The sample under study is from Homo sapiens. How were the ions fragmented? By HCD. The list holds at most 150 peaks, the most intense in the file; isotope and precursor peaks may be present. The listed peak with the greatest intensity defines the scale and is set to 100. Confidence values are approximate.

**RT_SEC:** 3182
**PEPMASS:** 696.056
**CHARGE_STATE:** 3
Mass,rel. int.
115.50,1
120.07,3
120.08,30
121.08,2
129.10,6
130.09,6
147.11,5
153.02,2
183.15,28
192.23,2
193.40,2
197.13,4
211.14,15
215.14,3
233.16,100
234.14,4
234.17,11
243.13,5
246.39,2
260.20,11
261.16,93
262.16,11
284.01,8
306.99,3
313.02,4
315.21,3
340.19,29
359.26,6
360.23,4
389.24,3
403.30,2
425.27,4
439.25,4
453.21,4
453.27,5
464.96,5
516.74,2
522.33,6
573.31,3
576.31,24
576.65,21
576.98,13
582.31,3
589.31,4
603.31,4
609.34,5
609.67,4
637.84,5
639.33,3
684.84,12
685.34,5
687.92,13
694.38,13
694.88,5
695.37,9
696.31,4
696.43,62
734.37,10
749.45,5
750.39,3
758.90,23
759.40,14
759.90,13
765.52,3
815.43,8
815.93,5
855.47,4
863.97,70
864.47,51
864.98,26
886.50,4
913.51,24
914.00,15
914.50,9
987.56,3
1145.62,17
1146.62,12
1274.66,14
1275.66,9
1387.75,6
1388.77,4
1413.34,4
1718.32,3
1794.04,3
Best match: FIVPIEIEGTTHQVYVLK (confidence 0.99)
PTMs: none
Chemical formula: C99H156N22O27
Bonds covered: 14 of 17
From protein: Carboxy-terminal domain RNA polymerase II polypeptide A small phosphatase 2 (CTDSP2, O14595)
Residues the ladder does not order: F1-I2, G9-T10, Q13-V14
What each peak is: 233.16: a2 | 261.16: b2 | 863.97: y15++ | 864.47: y15++ iso1 | 120.08: Imm-F | 340.19: internal PIE | 183.15: internal PI-CO | 864.98: y15++ iso2 | 576.31: y15+++ | 913.51: y16++ | 758.90: y13++ | 576.65: y15+++ iso1 | 1145.62: y10 | 211.14: internal PI | 1274.66: y11 | 759.40: y13++ iso1 | 576.98: y15+++ iso2 | 759.90: y13++ iso2 | 694.38: y12++ | 1146.62: y10 iso1 | 260.20: y2 | 262.16: b2 iso1 | 234.17: a2 iso1 | 1275.66: y11 iso1 | 815.43: y14++ | 359.26: y3 | 129.10: y1-H2O | 1387.75: y12 | 130.09: y1-NH3 | 522.33: y4 | 637.84: y11++ | 147.11: y1 | 453.27: internal PIEI | 815.93: y14++ iso1 | 694.88: y12++ iso1 | 243.13: internal IE | 749.45: y6 | 609.34: y16+++ | 197.13: internal VP | 609.67: y16+++ iso1 | 1388.77: y12 iso1 | 360.23: b3 | 886.50: y7 | 439.25: internal VPIE | 750.39: y13-NH3++ | 573.31: y10++ | 987.56: y8 | 582.31: internal PIEIE | 215.14: internal IE-CO | 121.08: Imm-F iso1